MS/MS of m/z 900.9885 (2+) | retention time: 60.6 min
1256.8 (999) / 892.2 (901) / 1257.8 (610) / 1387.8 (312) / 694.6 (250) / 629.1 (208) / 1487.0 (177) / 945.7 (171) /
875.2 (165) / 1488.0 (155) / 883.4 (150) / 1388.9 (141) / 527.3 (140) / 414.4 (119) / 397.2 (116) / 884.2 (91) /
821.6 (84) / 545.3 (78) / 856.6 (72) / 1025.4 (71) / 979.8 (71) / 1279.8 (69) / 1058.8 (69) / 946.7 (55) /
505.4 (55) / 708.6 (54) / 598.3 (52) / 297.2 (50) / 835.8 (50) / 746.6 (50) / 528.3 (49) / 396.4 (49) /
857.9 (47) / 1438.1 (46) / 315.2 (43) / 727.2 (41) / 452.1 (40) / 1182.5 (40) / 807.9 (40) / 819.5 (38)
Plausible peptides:
* QWVMPTLAQQLSASIK [90%]
Formula: C81H133N21O23S; Bond coverage: 7 of 15; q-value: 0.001; Cleavage: one end was not made by the enzyme; Order taken from the database: Q1-W2, P5-T6, A8-Q9, Q10-L11, S12-K16
Fragment assignments:
- 297.2: b2-H2O
- 315.2: b2
- 396.4: b3-H2O
- 397.2: b3-NH3
- 414.4: b3
- 505.4: y5
- 527.3: b4-H2O
- 545.3: b4
- 629.1: y12²⁺
- 694.6: y13²⁺
- 746.6: y7
- 892.2: precursor-H2O²⁺
- 945.7: y9
- 946.7: y9 M+1
- 1058.8: y10
- 1256.8: y12
- 1257.8: y12 M+1
- 1279.8: b11-NH3
- 1387.8: y13
- 1388.9: y13 M+1
- 1487.0: y14
- 1488.0: y14 M+1

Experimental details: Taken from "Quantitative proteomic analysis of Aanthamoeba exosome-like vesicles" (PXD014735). Origin (species): Acanthamoeba castellanii. The sample: strain: ATCC 30010; material: extracellular vesicles from culture supernatant; medium: PYG medium (proteose peptone yeast extract glucose); extract: exosome-like vesicle protein, trypsin digest, desalted. The digestion used trypsin. Precursors were fragmented using CID; instrument: LTQ Orbitrap. Fragment m/z values are accurate only to about 0.5.